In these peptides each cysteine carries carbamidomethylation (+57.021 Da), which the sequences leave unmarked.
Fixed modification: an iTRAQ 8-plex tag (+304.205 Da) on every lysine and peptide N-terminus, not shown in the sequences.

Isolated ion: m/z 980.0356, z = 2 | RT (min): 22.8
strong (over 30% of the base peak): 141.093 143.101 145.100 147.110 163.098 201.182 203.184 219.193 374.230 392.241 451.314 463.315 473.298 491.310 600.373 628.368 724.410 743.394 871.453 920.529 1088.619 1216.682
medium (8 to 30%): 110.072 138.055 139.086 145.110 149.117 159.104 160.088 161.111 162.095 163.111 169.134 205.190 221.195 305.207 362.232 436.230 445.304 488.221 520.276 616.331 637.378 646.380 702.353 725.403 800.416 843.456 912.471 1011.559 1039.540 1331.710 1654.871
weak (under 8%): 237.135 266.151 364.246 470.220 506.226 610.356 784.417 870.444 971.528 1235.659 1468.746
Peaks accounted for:
451.31,y1
637.38,y3
724.41,y4
920.53,y6
1088.62,y8
1216.68,y10
1331.71,y11
784.42,y13 2+
392.24,b1
491.31,b2
628.37,b3
743.39,b4
800.42,b5
871.45,b6
1039.54,b8
520.28,b8 2+
1235.66,b10
473.30,b2-H2O
610.36,b3-H2O
364.25,a1
463.32,a2
600.37,a3
843.46,a6
971.53,parent-NH3 2+
237.14,VH internal
266.15,PAP internal
470.22,PVSGE internal
110.07,immonium H
Rank 1: SVHN[Deamidated]GAPAPVSGEK
ID confidence: very strong, 99%
Molecular formula: C71[13C]14H139N23[15N]2O27
Precursor error: -5.9 ppm
Matched intensity: 52%
Cleavages seen: 10 of 13
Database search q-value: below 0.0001
Order taken from the database: P7-A8, P9-V10, G12-E13

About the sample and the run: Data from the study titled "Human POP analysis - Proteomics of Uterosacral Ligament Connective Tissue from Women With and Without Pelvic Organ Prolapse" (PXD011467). Source species: Homo sapiens. Peptides were generated by digestion with trypsin. Mass spectrometer: Q Exactive.